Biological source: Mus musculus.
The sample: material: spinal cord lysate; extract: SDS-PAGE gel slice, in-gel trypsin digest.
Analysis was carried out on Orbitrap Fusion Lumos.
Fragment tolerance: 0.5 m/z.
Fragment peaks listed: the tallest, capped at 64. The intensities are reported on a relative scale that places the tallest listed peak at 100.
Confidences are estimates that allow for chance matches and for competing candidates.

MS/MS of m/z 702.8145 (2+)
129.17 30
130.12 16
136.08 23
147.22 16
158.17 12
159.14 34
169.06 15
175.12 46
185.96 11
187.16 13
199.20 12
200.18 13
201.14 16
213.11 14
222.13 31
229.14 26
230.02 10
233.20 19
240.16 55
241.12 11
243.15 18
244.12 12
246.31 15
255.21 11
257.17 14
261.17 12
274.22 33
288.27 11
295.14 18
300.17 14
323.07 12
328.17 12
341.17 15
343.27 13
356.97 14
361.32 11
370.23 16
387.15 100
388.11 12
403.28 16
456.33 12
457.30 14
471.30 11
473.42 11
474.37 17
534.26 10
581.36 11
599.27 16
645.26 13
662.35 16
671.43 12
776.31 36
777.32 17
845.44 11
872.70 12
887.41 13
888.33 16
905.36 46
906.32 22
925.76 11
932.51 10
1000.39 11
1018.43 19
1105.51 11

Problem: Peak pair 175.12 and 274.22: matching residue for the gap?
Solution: Gap of 99.10 observed, consistent with residue mass 99.07 for valine (V).

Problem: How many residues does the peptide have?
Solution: Number of residues: 11.

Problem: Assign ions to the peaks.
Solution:
- 175.12: y1 +R
- 274.22: y2 +V
- 403.28: y3 +E
- 534.26: y4 +M
- 662.35: y5 +Q
- 776.31: y6 +N
- 905.36: y7 +E
- 1018.43: y8 +L
- 240.16: b2 +[Ammonia-loss]-QQ
- 387.15: b3 +M[Oxidation]
- 257.17: y2-NH3
- 887.41: y7-H2O
- 222.13: b2-H2O
- 388.11: b3 iso1
- 777.32: y6 iso1
- 906.32: y7 iso1

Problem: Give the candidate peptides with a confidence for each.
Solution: [Ammonia-loss]-QQM[Oxidation]LENQMEVR, probability 99%

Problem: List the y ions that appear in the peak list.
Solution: y1, y2, y3, y4, y5, y6, y7 and y8.

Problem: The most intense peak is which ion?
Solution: m/z 387.15 is due to b3, that is, the first 3 residues (QQM), charge 1+.